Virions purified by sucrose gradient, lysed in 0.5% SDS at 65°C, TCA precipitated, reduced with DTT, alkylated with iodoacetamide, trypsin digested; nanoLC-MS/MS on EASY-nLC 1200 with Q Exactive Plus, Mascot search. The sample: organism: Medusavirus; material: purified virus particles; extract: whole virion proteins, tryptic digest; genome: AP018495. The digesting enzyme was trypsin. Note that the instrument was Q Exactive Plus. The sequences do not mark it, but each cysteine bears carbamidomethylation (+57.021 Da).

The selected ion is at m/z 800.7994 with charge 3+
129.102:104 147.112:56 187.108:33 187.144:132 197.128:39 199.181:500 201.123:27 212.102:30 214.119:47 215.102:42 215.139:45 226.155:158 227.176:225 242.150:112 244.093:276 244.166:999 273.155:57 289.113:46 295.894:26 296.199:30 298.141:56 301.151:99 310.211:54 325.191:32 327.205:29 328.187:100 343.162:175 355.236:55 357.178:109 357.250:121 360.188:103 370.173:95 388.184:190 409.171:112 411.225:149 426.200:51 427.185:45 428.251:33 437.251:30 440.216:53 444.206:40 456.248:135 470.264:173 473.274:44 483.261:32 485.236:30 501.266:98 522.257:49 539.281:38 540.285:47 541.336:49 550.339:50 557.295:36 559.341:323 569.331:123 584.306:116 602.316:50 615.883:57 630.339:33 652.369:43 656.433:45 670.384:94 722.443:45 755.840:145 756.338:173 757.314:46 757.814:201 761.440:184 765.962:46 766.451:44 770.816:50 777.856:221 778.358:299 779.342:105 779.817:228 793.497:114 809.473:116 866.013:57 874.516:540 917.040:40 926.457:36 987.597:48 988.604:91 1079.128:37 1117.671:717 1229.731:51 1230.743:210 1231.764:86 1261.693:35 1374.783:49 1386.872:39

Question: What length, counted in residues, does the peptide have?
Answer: It has 23 residues.

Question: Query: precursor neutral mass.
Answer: Applying (m/z − 1.00728) × 3 yields 2399.376 Da.

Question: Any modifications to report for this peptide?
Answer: No, none.

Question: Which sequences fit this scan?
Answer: LLQDVTISSGGVIPNIHSVLIPK [0.99]

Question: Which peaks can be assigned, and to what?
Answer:
147.11: y1
244.17: y2
357.25: y3
656.43: y6
793.50: y7
1117.67: y10
559.34: y10++
1230.74: y11
615.88: y11++
1386.87: y13
722.44: y14++
765.96: y15++
809.47: y16++
866.01: y17++
227.18: b2
355.24: b3
470.26: b4
569.33: b5
670.38: b6
1079.13: b21++
129.10: y1-H2O
226.16: y2-H2O
550.34: y10-H2O++
652.37: b6-H2O
199.18: a2
541.34: a5
187.11: int. SV
187.14: int. TI-CO
197.13: int. TI-H2O
201.12: int. VT
212.10: int. PN
214.12: int. GGV
215.10: int. DV
215.14: int. TI
242.15: int. LQ
244.09: int. QD
289.11: int. SSGG
301.15: int. SGGV
310.21: int. VIP
325.19: int. IPN
327.21: int. GGVI
343.16: int. QDV
357.18: int. LQD
437.25: int. IHSV
456.25: int. LQDV

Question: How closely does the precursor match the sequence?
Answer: Theoretical m/z = 800.8002, thus error = -1.0 ppm.

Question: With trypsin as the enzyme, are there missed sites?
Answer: Missed sites: 0.

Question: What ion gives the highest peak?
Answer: The ion y2 accounts for m/z 244.166: the last 2 residues (PK), charge 1+.